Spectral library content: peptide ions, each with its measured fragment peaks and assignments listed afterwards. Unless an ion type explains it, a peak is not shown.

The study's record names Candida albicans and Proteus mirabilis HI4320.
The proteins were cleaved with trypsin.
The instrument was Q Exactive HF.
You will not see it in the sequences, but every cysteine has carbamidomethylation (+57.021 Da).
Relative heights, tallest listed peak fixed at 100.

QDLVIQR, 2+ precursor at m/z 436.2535
* (158.0928; 12) y1-NH3
* (175.1189; 100) y1
* (185.1653; 19) int(LV-CO)
* (201.1239; 9) int(DL-CO)
* (213.1604; 8) int(LV)
* (216.0980; 12) a2
* (226.0827; 44) b2-H2O
* (227.0655; 9) b2-NH3
* (229.1185; 8) int(DL)
* (242.1511; 13) int(IQ)
* (244.0920; 8) b2
* (286.1495; 29) y2-NH3
* (303.1767; 34) y2
* (339.1654; 16) b3-H2O
* (340.1517; 8) b3-NH3
* (357.1782; 6) b3
* (399.2342; 12) y3-NH3
* (416.2612; 90) y3
* (438.2364; 11) b4-H2O
* (498.3055; 6) y4-NH3
* (515.3309; 58) y4
* (628.4151; 42) y5
* (743.4390; 12) y6
Reliability: high, 99%

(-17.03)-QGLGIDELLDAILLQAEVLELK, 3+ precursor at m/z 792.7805
* (129.1020; 18) y1-H2O
* (130.0864; 21) y1-NH3
* (147.1122; 22) y1
* (254.1501; 45) a3
* (260.1969; 38) y2
* (282.1445; 100) b3
* (286.1393; 32) int(GID)
* (300.1552; 67) int(LDA)
* (311.1705; 31) a4
* (339.1653; 92) b4
* (342.2010; 28) int(LLD)
* (358.1598; 40) int(IDE)
* (371.2290; 37) y3-H2O
* (389.2382; 22) y3
* (413.2397; 46) int(LLDA)
* (424.2560; 73) a5
* (452.2507; 37) b5
* (502.3232; 42) y4
* (567.2786; 37) b6
* (696.3174; 53) b7
* (730.4344; 28) y6
* (801.4650; 39) y7
* (809.4031; 22) b8
* (912.4984; 22) y8-NH3
* (929.5161; 31) y8
* (1042.6068; 35) y9
* (1155.6827; 16) y10
Reliability: high, 99%

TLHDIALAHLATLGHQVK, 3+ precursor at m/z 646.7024
* (129.1024; 76) y1-H2O
* (130.0863; 44) y1-NH3
* (147.1128; 44) y1
* (187.1439; 100) a2
* (215.1398; 24) b2
* (246.1801; 17) y2
* (300.1566; 31) int(DIA)
* (322.1881; 21) int(LAH)
* (352.1964; 26) b3
* (357.2144; 22) y3-NH3
* (409.2209; 31) int(TLGH)
* (437.2126; 21) int(HDIA)
* (467.2223; 24) b4
* (511.2962; 21) y4
* (551.2939; 54) y5-NH3
* (568.3198; 22) y5
* (580.3129; 17) b5
* (651.3406; 21) b6
* (681.4051; 19) y6
* (764.4418; 16) b7
* (782.4495; 25) y7
* (835.4658; 32) b8
* (853.4908; 36) y8
Reliability: high, 99%

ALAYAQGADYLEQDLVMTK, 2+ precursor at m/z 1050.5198
* (129.1023; 15) y1-H2O
* (130.0864; 11) y1-NH3
* (136.0756; 73) immonium Y
* (147.1126; 15) y1
* (157.1335; 51) a2
* (185.1285; 100) b2
* (200.1028; 14) int(AQ)
* (207.1125; 35) int(AY-CO)
* (229.1176; 8) int(DL)
* (235.1072; 37) int(AY)
* (244.0921; 7) int(QD)
* (248.1601; 22) y2
* (256.1655; 89) b3
* (257.1258; 9) int(AQG)
* (306.1458; 28) int(AYA)
* (348.1920; 7) int(LAY)
* (355.1247; 19) int(EQD-H2O)
* (357.1763; 11) int(QDL)
* (361.1902; 6) y3-H2O
* (363.1663; 10) int(YAQ)
* (372.1535; 7) int(QGAD)
* (373.1356; 5) int(EQD)
* (379.2020; 42) y3
* (391.2346; 17) a4
* (419.2296; 16) b4
* (462.2718; 10) a5
* (478.2690; 20) y4
* (486.2181; 13) int(LEQD)
* (490.2655; 7) b5
* (591.3578; 19) y5
* (706.3798; 17) y6
* (817.4194; 6) y7-NH3
* (834.4433; 12) y7
* (963.4752; 12) y8
* (1076.5553; 11) y9
* (1239.6184; 8) y10
* (1482.7000; 9) y13
Reliability: high, 99%

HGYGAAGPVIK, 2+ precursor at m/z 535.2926
* (129.1022; 100) y1-H2O
* (130.0863; 63) y1-NH3
* (136.0757; 40) immonium Y
* (147.1126; 64) y1
* (167.0929; 10) a2
* (195.0879; 30) b2
* (254.1501; 8) int(GPV)
* (260.1969; 14) y2
* (340.1374; 16) b3-H2O
* (456.3173; 7) y4
* (486.2078; 9) b5
* (513.3396; 6) y5
* (557.2477; 10) b6
* (586.2717; 8) a7
* (596.2539; 7) b7-H2O
* (614.2665; 43) b7
* (782.3965; 13) a9
* (810.3854; 14) b9
Reliability: high, 99%